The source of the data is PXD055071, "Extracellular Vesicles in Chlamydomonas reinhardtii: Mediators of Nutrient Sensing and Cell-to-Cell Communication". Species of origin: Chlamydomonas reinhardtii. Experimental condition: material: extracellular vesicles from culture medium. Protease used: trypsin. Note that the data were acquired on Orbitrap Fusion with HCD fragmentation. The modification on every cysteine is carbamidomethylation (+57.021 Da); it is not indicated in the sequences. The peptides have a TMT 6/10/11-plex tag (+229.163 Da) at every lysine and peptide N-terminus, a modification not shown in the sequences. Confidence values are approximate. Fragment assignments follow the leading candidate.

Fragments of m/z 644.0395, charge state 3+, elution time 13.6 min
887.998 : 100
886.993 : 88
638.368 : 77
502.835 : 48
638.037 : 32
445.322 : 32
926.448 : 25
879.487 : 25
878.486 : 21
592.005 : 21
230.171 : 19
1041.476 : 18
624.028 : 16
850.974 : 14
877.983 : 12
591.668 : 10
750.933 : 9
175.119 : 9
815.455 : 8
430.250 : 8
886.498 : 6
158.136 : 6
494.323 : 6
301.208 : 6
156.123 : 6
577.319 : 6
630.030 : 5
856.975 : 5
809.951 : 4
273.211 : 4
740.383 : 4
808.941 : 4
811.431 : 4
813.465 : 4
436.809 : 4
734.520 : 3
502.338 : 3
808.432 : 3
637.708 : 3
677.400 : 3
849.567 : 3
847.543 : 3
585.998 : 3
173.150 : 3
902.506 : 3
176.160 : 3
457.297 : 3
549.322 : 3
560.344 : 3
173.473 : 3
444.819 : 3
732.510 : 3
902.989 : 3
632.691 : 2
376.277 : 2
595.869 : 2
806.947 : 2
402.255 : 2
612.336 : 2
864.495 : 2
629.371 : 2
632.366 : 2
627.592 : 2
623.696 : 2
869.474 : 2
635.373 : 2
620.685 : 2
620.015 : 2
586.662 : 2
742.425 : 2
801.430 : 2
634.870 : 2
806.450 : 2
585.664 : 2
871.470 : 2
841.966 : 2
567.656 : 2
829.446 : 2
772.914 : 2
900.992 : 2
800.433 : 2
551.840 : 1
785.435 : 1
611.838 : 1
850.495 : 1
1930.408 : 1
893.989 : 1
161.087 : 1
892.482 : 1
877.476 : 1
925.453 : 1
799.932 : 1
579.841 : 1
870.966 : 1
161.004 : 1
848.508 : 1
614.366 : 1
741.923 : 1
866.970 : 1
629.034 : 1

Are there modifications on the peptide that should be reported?
No, none to report.

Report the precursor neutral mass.
1929.097 Da; that is (m/z − 1.00728) times 3.

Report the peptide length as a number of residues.
The peptide has 10 residues.

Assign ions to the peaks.
y_1 = 175.119, cleaved tag = 230.171, a_1 = 273.211, b_1 = 301.208, a_2 = 402.255, b_2 = 430.250, y_3-NH3++ = 436.809, y_3++ = 445.322, y_4-NH3++ = 494.323, y_4++ = 502.835, a_3 = 549.322, y_5-NH3++ = 551.840, y_5++ = 560.344, b_3 = 577.319, y_6++ = 595.869, precursor-H2O+++ = 638.037, precursor-NH3+++ = 638.368, y_7++ = 677.400, b_4 = 740.383, y_8-H2O++ = 741.923, y_8-NH3++ = 742.425, y_8++ = 750.933, y_9-H2O++ = 806.450, y_9-NH3++ = 806.947, y_9++ = 815.455, b_6 = 926.448, b_7 = 1041.476

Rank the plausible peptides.
- AEFYADDKKR [99%]

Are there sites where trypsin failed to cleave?
Yes, 2: after K8 and K9.

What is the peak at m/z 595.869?
The ion y_6++ gives the peak at m/z 595.869; it corresponds to the last 6 residues (ADDKKR), charge 2+.

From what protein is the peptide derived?
Pherophorin-C2 protein (Q3HTK5), residues 755 to 764 (other genes whose proteins hold it: 2).